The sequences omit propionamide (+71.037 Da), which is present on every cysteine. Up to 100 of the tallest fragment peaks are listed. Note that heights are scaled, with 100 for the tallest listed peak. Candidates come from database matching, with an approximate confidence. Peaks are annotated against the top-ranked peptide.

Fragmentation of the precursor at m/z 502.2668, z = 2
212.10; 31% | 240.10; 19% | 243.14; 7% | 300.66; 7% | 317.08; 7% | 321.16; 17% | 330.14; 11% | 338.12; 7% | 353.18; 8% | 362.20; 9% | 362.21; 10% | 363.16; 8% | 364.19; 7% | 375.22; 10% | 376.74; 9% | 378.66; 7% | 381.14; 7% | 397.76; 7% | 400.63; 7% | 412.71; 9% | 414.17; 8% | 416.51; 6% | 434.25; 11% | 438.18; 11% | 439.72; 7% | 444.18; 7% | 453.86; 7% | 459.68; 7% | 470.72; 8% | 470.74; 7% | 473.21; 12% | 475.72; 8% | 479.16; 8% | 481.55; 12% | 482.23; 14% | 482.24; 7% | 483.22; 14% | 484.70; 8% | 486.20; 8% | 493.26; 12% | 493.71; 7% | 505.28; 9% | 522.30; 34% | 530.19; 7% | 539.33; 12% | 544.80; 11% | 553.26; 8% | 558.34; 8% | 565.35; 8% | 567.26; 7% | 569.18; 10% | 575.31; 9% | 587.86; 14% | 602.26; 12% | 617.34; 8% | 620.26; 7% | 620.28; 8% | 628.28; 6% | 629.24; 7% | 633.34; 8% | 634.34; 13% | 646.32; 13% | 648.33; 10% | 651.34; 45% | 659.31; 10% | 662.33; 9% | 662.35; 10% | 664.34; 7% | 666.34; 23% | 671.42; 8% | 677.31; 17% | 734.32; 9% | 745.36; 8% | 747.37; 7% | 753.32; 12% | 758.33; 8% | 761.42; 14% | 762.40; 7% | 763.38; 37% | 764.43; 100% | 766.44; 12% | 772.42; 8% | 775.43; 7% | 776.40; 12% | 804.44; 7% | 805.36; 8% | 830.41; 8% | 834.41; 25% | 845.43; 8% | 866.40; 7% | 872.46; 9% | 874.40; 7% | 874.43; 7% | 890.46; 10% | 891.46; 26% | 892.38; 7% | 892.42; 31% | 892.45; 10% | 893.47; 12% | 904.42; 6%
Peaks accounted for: {"a2": 212.10, "b2": 240.10, "y2-NH3": 321.16, "b3": 353.18, "b4": 482.23, "precursor-H2O^2": 493.26, "y4-NH3": 505.28, "y4": 522.30, "b5": 553.26, "y5-H2O": 633.34, "b6-H2O": 648.33, "y5": 651.34, "b6": 666.34, "y6": 764.43}
Candidate: QE[-18.0106]IEALYR
Certainty: 70%

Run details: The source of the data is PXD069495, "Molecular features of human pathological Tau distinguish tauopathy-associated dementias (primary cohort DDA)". The sample was prepared from Homo sapiens. Conditions of this sample: material: cerebral cortex; clinical group: chronic traumatic encephalopathy; extract: sarkosyl-insoluble fraction. Peptides were produced with trypsin as the protease. The peptides were measured on timsTOF Pro.